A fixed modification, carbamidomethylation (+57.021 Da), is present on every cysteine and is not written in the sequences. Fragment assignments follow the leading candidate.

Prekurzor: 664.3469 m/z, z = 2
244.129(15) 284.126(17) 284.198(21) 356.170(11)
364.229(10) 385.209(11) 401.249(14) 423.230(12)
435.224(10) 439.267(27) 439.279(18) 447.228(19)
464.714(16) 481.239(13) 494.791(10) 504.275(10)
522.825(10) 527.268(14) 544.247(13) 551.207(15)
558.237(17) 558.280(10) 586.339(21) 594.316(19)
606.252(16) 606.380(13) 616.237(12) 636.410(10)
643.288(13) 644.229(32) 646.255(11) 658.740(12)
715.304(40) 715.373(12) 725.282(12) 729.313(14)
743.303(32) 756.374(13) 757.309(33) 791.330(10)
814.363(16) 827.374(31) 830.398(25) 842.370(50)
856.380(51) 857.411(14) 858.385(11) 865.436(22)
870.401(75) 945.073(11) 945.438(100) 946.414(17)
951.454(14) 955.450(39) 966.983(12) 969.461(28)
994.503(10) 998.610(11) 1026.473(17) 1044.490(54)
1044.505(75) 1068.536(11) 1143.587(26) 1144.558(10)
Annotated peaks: 439.27 = y4, 586.34 = y5, 715.37 = y6, 830.40 = y7, 945.44 = y8, 1044.51 = y9, 1143.59 = y10, 284.20 = b3
Potential peptides:
* ALVVDDEFHLIG, 99%
Modifications: none; Theoretical neutral mass: 1326.6820 Da; Matched intensity: 22%; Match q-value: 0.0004; Source protein: Inosine-5'-monophosphate dehydrogenase (guaB, P0ADG8); Residues: 183-194; Termini: one end was not made by the enzyme

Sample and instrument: The study covers Saccharomyces cerevisiae and Escherichia coli str. K-12 substr. W3110. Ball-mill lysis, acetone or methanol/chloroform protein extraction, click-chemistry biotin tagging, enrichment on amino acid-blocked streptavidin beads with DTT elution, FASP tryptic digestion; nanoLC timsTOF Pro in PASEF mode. Experimental condition: extract: newly synthesised protein eluate (amino acid-blocked streptavidin beads). The protein sample was treated with trypsin for digestion. Note that the instrument was Bruker Daltonics timsTOF series.